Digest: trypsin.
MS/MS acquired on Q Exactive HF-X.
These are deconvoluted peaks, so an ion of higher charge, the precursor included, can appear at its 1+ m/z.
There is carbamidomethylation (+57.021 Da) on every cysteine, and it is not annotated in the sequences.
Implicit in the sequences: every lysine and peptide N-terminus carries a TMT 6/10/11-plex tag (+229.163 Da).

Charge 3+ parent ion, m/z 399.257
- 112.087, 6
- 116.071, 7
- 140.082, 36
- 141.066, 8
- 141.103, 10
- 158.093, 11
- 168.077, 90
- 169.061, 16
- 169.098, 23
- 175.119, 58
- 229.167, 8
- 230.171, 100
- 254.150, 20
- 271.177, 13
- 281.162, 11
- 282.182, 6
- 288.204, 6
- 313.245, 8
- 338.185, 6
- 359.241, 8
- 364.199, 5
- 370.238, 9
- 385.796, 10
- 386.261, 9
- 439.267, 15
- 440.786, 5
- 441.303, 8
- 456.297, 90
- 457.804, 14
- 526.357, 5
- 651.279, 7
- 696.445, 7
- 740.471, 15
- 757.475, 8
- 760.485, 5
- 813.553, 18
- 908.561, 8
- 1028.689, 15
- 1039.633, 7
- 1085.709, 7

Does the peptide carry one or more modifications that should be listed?
No, nothing to report.

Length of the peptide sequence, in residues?
Length: 8 residues.

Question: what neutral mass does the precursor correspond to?
A neutral mass of 1194.749 Da follows from (m/z − 1.00728) × 3.

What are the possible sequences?
#1 LFHIPAIR (fairly high, 90%)

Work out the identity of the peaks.
112.087 [imm. R-NH3], 158.093 [y1-NH3], 175.119 [y1], 230.171 [cleaved tag], 271.177 [y2-NH3], 282.182 [int(IPA)], 288.204 [y2], 359.241 [y3], 439.267 [y4-NH3], 456.297 [y4], 740.471 [b4], 908.561 [b6]